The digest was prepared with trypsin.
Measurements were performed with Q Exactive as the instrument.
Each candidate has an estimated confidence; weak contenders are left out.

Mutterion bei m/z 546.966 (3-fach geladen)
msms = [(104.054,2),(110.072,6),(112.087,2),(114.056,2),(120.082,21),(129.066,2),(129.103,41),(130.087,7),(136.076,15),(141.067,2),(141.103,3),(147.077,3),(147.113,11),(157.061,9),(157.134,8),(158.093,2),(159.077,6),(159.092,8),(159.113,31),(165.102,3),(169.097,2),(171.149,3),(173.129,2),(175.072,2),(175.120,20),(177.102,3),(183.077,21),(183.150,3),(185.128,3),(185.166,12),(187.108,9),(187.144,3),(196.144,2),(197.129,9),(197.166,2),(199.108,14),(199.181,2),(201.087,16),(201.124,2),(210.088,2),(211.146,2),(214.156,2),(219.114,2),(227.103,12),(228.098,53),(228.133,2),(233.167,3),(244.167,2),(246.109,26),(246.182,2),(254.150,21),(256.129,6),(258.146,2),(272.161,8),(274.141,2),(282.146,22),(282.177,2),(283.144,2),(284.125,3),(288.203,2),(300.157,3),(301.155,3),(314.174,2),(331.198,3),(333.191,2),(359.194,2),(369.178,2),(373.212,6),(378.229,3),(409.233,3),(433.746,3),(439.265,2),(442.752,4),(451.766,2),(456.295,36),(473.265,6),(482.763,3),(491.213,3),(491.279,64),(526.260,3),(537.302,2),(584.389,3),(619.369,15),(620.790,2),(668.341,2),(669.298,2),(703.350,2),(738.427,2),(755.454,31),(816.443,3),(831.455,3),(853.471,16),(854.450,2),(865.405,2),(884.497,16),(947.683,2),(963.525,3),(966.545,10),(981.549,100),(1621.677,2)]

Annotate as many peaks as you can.
175.120 y1 | 288.203 y2 | 456.295 y4 | 584.389 y5 | 755.454 y7 | 378.229 y7++ | 884.497 y8 | 442.752 y8++ | 981.549 y9 | 491.279 y9++ | 114.056 b1 | 201.087 b2 | 300.157 b3 | 158.093 y1-NH3 | 439.265 y4-NH3 | 738.427 y7-NH3 | 433.746 y8-H2O++ | 482.763 y9-NH3++ | 183.077 b2-H2O | 282.146 b3-H2O | 369.178 b4-H2O | 272.161 a3 | 141.067 int SA-H2O | 141.103 int PA-CO | 147.077 int SS-CO | 157.061 int SS-H2O | 157.134 int AL-CO | 159.077 int SA | 159.113 int SV-CO | 169.097 int PA | 175.072 int SS | 183.150 int LP-CO | 185.128 int AL | 187.108 int SV | 199.108 int PE-CO | 211.146 int LP | 227.103 int PE | 228.098 int SSA-H2O | 246.109 int SSA | 256.129 int SVS-H2O | 274.141 int SVS | 284.125 int PEG | 359.194 int SSAL | 526.260 int PEGNK | 112.087 immonium R-NH3

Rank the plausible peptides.
[+42.0106]-ASVSSALPEGNKPALR (0.99)